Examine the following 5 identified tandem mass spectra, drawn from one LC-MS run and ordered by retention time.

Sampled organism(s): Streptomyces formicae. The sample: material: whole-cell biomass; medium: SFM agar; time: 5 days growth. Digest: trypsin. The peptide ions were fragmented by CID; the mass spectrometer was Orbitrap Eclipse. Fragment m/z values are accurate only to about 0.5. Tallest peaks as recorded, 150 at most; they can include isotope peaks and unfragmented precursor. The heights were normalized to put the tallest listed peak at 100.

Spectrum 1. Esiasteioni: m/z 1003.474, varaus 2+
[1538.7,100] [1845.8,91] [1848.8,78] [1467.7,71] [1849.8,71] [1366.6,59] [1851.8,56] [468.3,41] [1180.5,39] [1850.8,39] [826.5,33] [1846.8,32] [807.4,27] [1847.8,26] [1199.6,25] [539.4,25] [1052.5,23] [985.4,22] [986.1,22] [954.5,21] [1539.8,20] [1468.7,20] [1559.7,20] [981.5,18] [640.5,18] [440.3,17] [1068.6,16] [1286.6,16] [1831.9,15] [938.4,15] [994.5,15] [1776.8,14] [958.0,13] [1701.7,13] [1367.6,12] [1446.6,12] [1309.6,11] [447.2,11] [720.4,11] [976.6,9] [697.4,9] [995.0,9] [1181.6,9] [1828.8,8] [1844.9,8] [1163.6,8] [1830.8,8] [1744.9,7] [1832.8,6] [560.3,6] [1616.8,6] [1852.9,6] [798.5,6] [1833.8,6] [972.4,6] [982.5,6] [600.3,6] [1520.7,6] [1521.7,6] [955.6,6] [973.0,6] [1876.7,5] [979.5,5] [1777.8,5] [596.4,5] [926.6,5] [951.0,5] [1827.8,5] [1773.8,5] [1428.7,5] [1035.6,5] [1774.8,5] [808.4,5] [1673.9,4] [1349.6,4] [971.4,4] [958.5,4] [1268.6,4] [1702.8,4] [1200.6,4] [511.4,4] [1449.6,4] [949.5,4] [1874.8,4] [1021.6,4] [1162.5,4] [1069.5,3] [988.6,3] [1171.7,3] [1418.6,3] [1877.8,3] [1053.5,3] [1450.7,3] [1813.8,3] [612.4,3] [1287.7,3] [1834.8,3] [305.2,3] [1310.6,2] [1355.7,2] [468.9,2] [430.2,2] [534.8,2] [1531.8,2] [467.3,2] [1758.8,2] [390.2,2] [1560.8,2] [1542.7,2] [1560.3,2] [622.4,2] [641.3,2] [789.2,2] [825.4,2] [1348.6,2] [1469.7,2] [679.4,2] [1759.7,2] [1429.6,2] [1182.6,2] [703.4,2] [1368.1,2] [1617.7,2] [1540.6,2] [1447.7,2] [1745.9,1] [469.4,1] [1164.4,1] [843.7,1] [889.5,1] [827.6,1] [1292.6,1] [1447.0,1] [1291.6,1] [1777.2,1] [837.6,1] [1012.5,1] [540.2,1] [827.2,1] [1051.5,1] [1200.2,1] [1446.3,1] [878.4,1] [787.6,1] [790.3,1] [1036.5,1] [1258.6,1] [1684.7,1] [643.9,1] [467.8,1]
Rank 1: (+304.21)-YATGEQNMSC(+57.02)LGGASR (0.99)
Explained intensity: 52% | Source protein: Neprosin PEP catalytic domain-containing protein (KY5_7519, A0A291QLY1) | Residues: 175-190
Annotated peaks: 1538.7 = y15, 1467.7 = y14, 1366.6 = y13, 468.3 = b1, 1180.5 = y11, 826.5 = b5, 807.4 = y8, 1199.6 = b8, 539.4 = b2, 1052.5 = y10, 954.5 = b6, 1539.8 = y15 isotope, 1468.7 = y14 isotope, 1559.7 = b11, 640.5 = b3, 440.3 = a1, 1068.6 = b7, 1286.6 = b9, 1831.9 = b15, 938.4 = y9, 994.5 = parent-H2O^2, 1367.6 = y13 isotope, 1446.6 = b10, 1309.6 = y12, 447.2 = y5, 720.4 = y7, 697.4 = b4, 1163.6 = y11-NH3, 1744.9 = b14, 1832.8 = b15 isotope, 560.3 = y6, 1616.8 = b12, 798.5 = a5, 1520.7 = y15-H2O, 955.6 = b6 isotope, 926.6 = a6, 1428.7 = b10-H2O, 1673.9 = b13, 1349.6 = y13-NH3, 1268.6 = b9-H2O, 511.4 = a2, 1449.6 = y14-H2O, 1162.5 = y11-H2O, 1069.5 = b7 isotope, 1418.6 = a10, 1053.5 = y10 isotope, 1813.8 = b15-H2O, 612.4 = a3, 1287.7 = b9 isotope, 1310.6 = y12 isotope, 430.2 = y5-NH3, 1531.8 = a11, 390.2 = y4, 1542.7 = b11-NH3, 641.3 = b3 isotope, 1617.7 = b12 isotope, 1745.9 = b14 isotope, 1164.4 = y11-NH3 isotope

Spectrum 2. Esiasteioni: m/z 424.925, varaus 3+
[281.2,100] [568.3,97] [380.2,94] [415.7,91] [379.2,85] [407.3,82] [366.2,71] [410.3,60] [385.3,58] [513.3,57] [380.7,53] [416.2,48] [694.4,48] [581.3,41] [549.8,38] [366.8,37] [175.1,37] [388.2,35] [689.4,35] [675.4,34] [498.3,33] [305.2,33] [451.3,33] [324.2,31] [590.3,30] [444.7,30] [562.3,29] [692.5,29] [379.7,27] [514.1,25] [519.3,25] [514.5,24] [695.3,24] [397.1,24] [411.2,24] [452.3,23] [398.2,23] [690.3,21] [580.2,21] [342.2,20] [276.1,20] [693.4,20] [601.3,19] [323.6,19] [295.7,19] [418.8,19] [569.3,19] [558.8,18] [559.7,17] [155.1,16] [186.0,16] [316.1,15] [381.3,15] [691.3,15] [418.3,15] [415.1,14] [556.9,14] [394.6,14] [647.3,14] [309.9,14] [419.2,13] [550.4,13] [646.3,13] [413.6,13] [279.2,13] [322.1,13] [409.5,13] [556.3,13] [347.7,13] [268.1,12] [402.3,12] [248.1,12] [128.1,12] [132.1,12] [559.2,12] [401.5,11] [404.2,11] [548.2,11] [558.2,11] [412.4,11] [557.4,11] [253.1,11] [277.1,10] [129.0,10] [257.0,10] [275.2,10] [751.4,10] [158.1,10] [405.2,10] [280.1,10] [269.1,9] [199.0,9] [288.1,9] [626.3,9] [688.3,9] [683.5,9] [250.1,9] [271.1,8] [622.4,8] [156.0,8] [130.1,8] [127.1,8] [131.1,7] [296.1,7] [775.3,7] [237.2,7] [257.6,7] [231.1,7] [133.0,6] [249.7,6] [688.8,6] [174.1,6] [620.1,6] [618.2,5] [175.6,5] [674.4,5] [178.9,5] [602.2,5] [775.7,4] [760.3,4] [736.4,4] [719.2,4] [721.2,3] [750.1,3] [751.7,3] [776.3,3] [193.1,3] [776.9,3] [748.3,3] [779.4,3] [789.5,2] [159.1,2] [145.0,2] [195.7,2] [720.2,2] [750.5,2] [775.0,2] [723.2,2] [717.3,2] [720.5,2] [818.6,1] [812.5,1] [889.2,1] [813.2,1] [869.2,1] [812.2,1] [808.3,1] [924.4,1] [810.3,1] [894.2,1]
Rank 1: (+304.21)-DVAGQLPLR (0.90)
Explained intensity: 18% | Source protein: Putative cytochrome P450 hydroxylase (KY5_0913, A0A291Q2F7) | Residues: 149-157
Annotated peaks: 379.2 = b5-H2O^2, 385.3 = y3, 549.8 = b8^2, 175.1 = y1, 388.2 = b5^2, 498.3 = y4, 324.2 = b4^2, 590.3 = b3, 562.3 = a3, 519.3 = b2, 342.2 = y6^2, 647.3 = b4, 288.1 = y2, 626.3 = y5, 683.5 = y6, 775.3 = b5, 249.7 = y4^2

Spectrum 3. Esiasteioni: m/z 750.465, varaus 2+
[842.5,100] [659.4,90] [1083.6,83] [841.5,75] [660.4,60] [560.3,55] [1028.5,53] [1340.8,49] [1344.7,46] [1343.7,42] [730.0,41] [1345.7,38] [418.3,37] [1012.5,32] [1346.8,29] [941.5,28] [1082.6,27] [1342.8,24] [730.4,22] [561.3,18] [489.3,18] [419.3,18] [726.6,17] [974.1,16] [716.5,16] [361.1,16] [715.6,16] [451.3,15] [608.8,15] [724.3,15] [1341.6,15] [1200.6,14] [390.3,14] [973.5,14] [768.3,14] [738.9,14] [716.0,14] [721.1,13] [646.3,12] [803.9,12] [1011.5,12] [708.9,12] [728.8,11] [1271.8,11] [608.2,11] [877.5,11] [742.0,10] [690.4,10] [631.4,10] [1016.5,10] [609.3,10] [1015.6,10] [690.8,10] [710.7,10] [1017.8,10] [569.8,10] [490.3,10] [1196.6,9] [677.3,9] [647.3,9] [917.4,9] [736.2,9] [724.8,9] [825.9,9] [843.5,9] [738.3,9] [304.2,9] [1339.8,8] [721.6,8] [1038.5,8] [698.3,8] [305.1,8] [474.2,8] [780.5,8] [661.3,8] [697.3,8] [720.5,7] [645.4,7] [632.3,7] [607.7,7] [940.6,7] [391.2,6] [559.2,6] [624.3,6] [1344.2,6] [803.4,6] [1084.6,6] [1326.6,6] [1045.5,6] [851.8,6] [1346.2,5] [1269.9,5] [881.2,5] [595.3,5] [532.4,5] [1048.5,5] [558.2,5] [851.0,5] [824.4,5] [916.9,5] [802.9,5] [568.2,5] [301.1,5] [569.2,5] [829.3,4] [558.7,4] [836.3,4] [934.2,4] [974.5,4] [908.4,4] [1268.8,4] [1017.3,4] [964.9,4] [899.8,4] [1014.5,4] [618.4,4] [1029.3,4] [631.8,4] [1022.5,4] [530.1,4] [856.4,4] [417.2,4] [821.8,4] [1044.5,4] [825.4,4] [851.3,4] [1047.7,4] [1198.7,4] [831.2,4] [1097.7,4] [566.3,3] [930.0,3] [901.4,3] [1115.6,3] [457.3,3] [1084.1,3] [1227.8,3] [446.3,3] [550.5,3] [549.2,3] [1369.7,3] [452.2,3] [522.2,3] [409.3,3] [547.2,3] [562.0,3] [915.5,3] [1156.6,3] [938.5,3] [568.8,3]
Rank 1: (+304.21)-LAAVPGGLTAAVR (0.90)
Explained intensity: 19% | Source protein: NADH-quinone oxidoreductase (KY5_4713, A0A291QDF5) | Residues: 496-508
Annotated peaks: 659.4 = b4, 841.5 = y9, 560.3 = b3, 418.3 = b1, 1082.6 = y12, 561.3 = b3 isotope, 489.3 = b2, 390.3 = a1, 1011.5 = y11, 631.4 = a4, 940.6 = y10, 532.4 = a3, 824.4 = y9-NH3

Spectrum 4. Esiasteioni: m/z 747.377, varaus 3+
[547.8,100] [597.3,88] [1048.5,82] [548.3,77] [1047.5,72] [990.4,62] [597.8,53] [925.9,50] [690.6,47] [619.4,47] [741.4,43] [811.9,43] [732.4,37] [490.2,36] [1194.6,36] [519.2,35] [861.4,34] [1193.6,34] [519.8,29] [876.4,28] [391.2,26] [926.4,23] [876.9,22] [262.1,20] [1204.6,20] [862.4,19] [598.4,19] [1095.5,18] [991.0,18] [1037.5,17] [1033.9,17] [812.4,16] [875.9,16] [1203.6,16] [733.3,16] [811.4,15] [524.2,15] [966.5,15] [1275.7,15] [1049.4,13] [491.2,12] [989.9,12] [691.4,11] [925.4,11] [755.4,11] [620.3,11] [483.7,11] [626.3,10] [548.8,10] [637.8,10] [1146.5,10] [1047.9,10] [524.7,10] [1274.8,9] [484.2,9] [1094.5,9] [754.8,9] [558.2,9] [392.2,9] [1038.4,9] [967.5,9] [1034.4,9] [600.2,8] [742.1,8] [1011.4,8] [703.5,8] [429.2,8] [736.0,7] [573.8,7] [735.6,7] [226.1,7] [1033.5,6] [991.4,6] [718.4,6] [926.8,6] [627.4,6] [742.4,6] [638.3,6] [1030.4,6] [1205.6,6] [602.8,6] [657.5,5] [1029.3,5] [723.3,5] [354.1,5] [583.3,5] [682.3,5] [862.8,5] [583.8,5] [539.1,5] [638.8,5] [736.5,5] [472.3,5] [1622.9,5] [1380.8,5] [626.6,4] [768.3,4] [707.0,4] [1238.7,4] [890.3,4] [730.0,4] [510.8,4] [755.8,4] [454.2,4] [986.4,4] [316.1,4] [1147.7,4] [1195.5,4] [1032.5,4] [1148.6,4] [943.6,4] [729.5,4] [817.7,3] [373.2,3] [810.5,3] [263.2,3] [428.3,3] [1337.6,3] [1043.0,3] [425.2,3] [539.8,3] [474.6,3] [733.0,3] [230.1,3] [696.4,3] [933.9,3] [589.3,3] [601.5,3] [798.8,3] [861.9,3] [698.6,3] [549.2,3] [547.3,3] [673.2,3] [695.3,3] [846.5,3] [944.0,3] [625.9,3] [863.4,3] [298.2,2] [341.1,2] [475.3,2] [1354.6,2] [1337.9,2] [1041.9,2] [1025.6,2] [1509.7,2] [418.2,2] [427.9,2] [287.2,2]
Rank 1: (+304.21)-SYADPQAGVWEIEVESR (0.99)
Explained intensity: 50% | Source protein: Outer membrane stress sensor protease DegS (KY5_2774, A0A291Q840) | Residues: 853-869
Annotated peaks: 547.8 = b8^2, 597.3 = b9^2, 1047.5 = y8, 990.4 = b15^2, 925.9 = b14^2, 690.6 = b10^2, 619.4 = y5, 741.4 = b4, 811.9 = b12^2, 732.4 = y6, 490.2 = y4, 519.2 = b7^2, 861.4 = y7, 1193.6 = b9, 876.4 = b13^2, 391.2 = y3, 262.1 = y2, 1037.5 = b7, 1033.9 = b16^2, 1203.6 = y10, 524.2 = y8^2, 966.5 = b6, 491.2 = y4 isotope, 755.4 = b11^2, 620.3 = y5 isotope, 626.3 = b3, 637.8 = y11^2, 1146.5 = y9, 1274.8 = y11, 1094.5 = b8, 1038.4 = b7 isotope, 967.5 = b6 isotope, 573.8 = y9^2, 1147.7 = y9 isotope, 373.2 = y3-H2O

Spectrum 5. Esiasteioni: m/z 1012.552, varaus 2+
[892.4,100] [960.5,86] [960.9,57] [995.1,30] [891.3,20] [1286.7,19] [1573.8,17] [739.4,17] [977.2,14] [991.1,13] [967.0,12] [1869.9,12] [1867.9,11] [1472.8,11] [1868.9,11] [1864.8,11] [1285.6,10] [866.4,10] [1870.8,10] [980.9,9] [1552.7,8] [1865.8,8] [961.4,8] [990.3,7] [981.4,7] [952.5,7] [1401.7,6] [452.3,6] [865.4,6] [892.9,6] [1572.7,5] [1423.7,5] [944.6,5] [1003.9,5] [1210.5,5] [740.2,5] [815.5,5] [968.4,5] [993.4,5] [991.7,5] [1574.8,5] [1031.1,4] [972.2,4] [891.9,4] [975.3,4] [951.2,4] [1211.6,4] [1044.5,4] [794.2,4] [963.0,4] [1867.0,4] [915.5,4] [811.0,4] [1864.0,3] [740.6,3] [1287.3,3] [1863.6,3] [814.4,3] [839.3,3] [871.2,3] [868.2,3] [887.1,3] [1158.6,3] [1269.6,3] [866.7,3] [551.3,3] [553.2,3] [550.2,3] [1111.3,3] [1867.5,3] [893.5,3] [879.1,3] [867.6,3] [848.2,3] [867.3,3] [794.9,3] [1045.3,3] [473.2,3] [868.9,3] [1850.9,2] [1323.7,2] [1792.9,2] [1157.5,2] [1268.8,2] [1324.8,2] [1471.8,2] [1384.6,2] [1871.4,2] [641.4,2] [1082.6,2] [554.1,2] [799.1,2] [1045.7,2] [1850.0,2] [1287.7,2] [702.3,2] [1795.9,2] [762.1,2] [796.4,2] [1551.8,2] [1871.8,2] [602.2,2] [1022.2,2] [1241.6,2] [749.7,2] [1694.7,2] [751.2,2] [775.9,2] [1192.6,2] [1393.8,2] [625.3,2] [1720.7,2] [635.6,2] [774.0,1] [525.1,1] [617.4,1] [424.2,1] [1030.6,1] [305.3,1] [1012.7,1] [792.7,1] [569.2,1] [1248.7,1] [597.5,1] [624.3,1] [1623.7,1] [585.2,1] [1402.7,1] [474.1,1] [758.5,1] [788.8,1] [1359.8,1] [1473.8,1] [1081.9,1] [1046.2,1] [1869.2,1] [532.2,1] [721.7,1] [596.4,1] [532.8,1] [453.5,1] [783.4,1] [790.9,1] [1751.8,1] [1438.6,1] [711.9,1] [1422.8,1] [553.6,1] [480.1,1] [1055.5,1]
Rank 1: (+304.21)-FTADQLTELVEAAGVR (0.90)
Explained intensity: 11% | Source protein: S-adenosylmethionine-dependent methyltransferase (KY5_2078c, A0A291Q6G1) | Residues: 202-217
Annotated peaks: 739.4 = b4, 1285.6 = y12, 980.9 = b6, 952.5 = a6, 452.3 = b1, 1572.7 = y15, 1210.5 = b8, 740.2 = b4 isotope, 1211.6 = b8 isotope, 1044.5 = y10, 814.4 = y8, 839.3 = a5, 553.2 = b2, 473.2 = y5, 1323.7 = b9, 1268.8 = y12-NH3, 1324.8 = b9 isotope, 1471.8 = y14, 453.5 = b1 isotope